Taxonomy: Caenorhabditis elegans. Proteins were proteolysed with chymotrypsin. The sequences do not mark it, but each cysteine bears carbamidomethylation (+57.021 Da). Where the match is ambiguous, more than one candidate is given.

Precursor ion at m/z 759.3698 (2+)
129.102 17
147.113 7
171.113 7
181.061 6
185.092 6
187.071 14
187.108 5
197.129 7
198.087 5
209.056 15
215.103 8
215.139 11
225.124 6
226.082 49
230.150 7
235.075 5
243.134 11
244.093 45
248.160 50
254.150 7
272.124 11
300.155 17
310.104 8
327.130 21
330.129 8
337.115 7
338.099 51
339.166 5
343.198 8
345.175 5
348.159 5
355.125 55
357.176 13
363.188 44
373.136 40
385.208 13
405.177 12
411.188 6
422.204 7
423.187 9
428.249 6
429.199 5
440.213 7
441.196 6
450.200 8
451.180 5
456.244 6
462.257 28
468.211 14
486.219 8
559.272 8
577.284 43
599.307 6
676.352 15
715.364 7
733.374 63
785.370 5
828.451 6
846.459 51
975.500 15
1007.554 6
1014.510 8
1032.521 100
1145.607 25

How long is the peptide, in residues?
14 residues.

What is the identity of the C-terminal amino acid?
It is lysine (K).

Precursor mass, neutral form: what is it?
From (m/z − 1.00728) × 2 we get 1516.725 Da.

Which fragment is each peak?
- 147.113: y1 +K
- 248.160: y2 +T
- 363.188: y3 +D
- 462.257: y4 +V
- 577.284: y5 +D
- 676.352: y6 +V
- 733.374: y7 +G
- 846.459: y8 +L
- 975.500: y9 +E
- 1032.521: y10 +G
- 1145.607: y11 +L
- 244.093: b2 +EN
- 373.136: b3 +E
- 486.219: b4 +L
- 785.370: b7 +GEL
- 129.102: y1-H2O
- 230.150: y2-H2O
- 345.175: y3-H2O
- 559.272: y5-H2O
- 715.364: y7-H2O
- 828.451: y8-H2O
- 1014.510: y10-H2O
- 226.082: b2-H2O
- 355.125: b3-H2O
- 468.211: b4-H2O
- 171.113: internal LG
- 187.071: internal GE
- 187.108: internal VD-CO
- 215.103: internal VD
- 215.139: internal EL-CO
- 225.124: internal EL-H2O
- 243.134: internal EL
- 272.124: internal GVD
- 300.155: internal ELG
- 330.129: internal DVD
- 339.166: internal NEL-H2O
- 357.176: internal NEL
- 385.208: internal LGVD
- 429.199: internal ELGE

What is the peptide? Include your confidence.
ENELGELGVDVDTK
Certainty: 99%
Also possible: none close